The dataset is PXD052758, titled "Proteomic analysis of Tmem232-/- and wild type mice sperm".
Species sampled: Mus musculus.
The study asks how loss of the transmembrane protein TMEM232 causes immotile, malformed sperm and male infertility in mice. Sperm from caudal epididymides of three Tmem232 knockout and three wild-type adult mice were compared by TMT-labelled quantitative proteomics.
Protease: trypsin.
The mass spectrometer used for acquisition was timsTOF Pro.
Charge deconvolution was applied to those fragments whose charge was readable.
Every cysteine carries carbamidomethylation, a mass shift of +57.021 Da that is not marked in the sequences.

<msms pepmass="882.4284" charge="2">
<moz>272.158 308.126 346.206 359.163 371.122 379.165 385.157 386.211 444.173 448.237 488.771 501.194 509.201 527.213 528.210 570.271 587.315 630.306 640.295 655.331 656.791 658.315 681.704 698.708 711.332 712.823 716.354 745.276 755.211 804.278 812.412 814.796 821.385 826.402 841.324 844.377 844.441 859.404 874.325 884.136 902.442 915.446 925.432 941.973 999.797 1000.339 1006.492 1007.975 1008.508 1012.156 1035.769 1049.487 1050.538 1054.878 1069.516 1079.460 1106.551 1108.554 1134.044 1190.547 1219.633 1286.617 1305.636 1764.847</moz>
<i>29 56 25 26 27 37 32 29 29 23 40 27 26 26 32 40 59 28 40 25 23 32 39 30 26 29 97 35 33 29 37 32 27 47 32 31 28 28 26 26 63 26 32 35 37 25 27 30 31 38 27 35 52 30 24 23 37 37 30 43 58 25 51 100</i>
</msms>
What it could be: {"GDDVGTLGFSVEGPSQAK": 0.90}
Chemical formula: C75H118N20O29; Precursor error: +2.8 ppm; Matched intensity: 23%; Backbone bonds with an ion: 7 of 17; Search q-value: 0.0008; Source protein: Filamin-A (Flna, Q8BTM8); Location: 603-620; Species: Mus musculus; Neutral mass: 1762.842 Da; Cleavage: one end was not made by the enzyme; Order not fixed by the main ion series: G1-G5, G8-F9, S10-V11, G13-S15, Q16-K18
Fragment assignments: {"y(3)": 346.206, "b(5)": 444.173, "b(6)-H2O": 527.213, "y(6)": 587.315, "a(7)": 630.306, "b(7)-H2O": 640.295, "b(7)": 658.315, "y(7)": 716.354, "b(9)-H2O": 844.377, "y(9)": 902.442, "y(11)": 1106.551, "y(12)": 1219.633}